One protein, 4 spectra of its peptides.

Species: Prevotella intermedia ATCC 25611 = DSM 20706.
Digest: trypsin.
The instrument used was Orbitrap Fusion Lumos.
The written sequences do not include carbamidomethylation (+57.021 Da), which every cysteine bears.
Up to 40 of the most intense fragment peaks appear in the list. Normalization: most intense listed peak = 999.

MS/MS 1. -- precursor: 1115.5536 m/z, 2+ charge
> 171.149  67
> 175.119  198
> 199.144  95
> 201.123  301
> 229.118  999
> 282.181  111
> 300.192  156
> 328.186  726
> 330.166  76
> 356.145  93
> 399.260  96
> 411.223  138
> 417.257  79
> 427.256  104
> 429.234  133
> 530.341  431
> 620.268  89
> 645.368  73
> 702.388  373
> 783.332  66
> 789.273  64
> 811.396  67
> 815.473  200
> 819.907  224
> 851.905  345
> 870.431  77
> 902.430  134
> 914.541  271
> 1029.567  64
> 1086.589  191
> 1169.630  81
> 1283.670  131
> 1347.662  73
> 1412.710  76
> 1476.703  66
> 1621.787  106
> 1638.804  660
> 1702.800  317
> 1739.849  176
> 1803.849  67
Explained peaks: b2 (229.118), b3 (328.186), y15-CH4SO (1638.804), y4 (530.341), y6 (702.388), y15++ (851.905), y15 (1702.800), a2 (201.123), y8 (914.541), y15-CH4SO++ (819.907), y7 (815.473), y1 (175.119), y10 (1086.589), y16-CH4SO (1739.849), a3 (300.192), y16++ (902.430), internal EVVT (429.234), y12-CH4SO (1283.670), b4 (427.256), a4 (399.260), internal VV (199.144), internal PEE (356.145), y11-CH4SO (1169.630), y3 (417.257), y16-CH4SO++ (870.431), y13-CH4SO (1412.710), y5 (645.368), y12 (1347.662), internal VV-CO (171.149), y16 (1803.849), y13 (1476.703), y9 (1029.567)
Likeliest peptide: VEVVTPEENM(ox)GDVIGDLNKR 99%

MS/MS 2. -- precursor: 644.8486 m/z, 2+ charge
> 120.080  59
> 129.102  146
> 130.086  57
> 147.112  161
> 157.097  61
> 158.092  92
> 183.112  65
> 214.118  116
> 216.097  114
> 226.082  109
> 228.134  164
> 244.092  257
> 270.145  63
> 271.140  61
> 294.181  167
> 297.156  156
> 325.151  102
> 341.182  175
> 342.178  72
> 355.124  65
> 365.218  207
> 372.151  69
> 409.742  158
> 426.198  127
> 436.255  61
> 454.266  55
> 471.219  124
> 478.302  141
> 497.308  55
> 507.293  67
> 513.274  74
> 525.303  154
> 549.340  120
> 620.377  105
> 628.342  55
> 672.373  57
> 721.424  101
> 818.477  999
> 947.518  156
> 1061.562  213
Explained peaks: y8 (818.477), internal NE (244.092), y10 (1061.562), y3 (365.218), internal PTAA (341.182), y2 (294.181), b3 (228.134), y1 (147.112), y8++ (409.742), y9 (947.518), internal PTAALA (525.303), y1-H2O (129.102), y4 (478.302), b5 (471.219), y5 (549.340), internal VN (214.118), internal NE-CO (216.097), internal NE-H2O (226.082), y6 (620.377), b4-NH3 (325.151), y7 (721.424), b4 (342.178), internal PTA (270.145), internal GVN (271.140), internal GV (157.097), imm. F (120.080), y1-NH3 (130.086), internal PTAAL (454.266)
Likeliest peptide: AGVNEPTAALAFK 99%

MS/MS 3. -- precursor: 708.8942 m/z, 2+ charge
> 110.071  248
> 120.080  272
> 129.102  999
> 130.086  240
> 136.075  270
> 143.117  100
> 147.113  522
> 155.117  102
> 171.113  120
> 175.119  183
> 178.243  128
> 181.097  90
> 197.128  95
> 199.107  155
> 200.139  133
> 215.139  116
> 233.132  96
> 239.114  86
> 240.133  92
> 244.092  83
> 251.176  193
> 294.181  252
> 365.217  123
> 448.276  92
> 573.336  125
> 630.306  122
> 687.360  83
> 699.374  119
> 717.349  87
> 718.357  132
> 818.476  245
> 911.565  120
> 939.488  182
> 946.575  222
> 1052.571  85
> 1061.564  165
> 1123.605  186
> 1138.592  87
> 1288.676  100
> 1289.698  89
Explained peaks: y1-H2O (129.102), y1 (147.113), imm. F (120.080), y2 (294.181), y8 (818.476), y1-NH3 (130.086), b12 (1123.605), b10 (939.488), y10 (1061.564), b2 (200.139), y3 (365.217), y13 (1288.676), b3-NH3 (240.133), b11 (1052.571)
Likeliest peptide: KAGVNEPTAALAFK 99%

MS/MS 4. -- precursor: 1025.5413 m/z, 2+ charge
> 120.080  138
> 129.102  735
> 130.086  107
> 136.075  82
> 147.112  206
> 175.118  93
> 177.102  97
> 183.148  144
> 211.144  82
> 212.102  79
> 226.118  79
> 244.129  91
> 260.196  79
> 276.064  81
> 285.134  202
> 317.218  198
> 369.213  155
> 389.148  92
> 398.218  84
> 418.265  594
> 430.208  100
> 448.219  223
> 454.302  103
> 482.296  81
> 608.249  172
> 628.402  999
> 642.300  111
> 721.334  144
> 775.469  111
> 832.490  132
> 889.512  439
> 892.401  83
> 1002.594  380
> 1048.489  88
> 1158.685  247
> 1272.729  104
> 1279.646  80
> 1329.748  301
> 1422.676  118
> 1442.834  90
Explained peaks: y6 (628.402), y1-H2O (129.102), y4 (418.265), y9 (889.512), y10 (1002.594), y14 (1329.748), y12 (1158.685), b4 (448.219), y1 (147.112), y3 (317.218), b5 (608.249), internal PITG (369.213), b6 (721.334), internal PI-CO (183.148), imm. F (120.080), y8 (832.490), b14 (1422.676), y7 (775.469), y1-NH3 (130.086), y13 (1272.729), b4-H2O (430.208), a2 (177.102), internal DCL (389.148), internal KD (244.129), y15 (1442.834), b10 (1048.489), b8 (892.401), internal PI (211.144), internal DC (276.064), internal PITGL (482.296), y2 (260.196)
Likeliest peptide: GFKDCLGNGVLGGFPITGLK 99%

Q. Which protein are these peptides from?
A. Elongation factor G (fusA, A0A0S3UJJ2).

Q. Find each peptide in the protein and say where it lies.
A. KAGVNEPTAALAFK (305-318), AGVNEPTAALAFK (306-318), GFKDCLGNGVLGGFPITGLK (550-569), VEVVTPEENMGDVIGDLNKR (613-632).

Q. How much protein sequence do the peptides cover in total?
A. A total of 54 of 705 residues (8%).